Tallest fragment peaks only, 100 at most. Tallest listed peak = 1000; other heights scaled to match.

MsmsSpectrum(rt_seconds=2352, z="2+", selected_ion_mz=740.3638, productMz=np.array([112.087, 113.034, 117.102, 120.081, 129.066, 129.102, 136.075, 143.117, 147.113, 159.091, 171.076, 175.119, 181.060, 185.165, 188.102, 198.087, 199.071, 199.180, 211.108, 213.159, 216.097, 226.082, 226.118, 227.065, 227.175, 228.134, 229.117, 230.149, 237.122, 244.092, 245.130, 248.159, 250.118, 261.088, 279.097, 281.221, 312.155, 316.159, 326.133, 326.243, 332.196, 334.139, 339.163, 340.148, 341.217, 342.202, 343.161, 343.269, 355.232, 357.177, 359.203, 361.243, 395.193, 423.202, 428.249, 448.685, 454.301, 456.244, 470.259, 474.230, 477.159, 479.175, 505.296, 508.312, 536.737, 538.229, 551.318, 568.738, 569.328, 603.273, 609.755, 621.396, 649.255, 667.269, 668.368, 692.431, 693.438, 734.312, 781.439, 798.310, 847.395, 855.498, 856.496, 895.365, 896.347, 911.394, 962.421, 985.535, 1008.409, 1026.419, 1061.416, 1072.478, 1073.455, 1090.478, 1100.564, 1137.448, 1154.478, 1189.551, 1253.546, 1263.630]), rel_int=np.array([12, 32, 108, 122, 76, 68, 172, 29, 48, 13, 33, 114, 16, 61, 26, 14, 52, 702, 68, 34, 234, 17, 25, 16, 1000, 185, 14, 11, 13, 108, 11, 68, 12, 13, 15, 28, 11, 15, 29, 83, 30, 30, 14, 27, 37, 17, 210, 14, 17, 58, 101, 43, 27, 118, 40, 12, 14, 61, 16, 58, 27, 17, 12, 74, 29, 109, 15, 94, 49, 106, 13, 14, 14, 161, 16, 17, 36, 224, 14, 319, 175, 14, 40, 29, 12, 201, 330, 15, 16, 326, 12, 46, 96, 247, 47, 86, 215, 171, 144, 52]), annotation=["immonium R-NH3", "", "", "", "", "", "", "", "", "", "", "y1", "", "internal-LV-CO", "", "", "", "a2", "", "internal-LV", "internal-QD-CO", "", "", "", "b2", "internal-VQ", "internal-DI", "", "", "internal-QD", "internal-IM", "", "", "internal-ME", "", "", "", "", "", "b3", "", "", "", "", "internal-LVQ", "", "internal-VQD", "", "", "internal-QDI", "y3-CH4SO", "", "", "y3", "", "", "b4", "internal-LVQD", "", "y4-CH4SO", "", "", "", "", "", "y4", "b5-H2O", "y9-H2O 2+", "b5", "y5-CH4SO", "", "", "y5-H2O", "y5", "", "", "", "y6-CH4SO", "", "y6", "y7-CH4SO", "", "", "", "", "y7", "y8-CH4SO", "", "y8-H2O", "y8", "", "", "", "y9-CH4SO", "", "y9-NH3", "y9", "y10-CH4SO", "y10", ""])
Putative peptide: LLVQDIMEDTM[Oxidation]R
Posterior probability: 99%
Other possibilities: n/a
Modifications: oxidation on M11; Calculated monoisotopic mass: 1478.7109 Da; Intensity explained: 75%; Cleavages seen: 9 of 11; Protein's organism: Homo sapiens; Measured neutral mass: 1478.713 Da

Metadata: The sample derives from Homo sapiens. The study characterises the normal human urinary proteome and endogenous peptidome as a reference for biomarker discovery. Urine from six healthy individuals was separated by ultrafiltration into a protein fraction and an endogenous peptide fraction, which were each fractionated and analysed by LC-MS/MS in duplicate injections. Tandem mass spectra were obtained by HCD.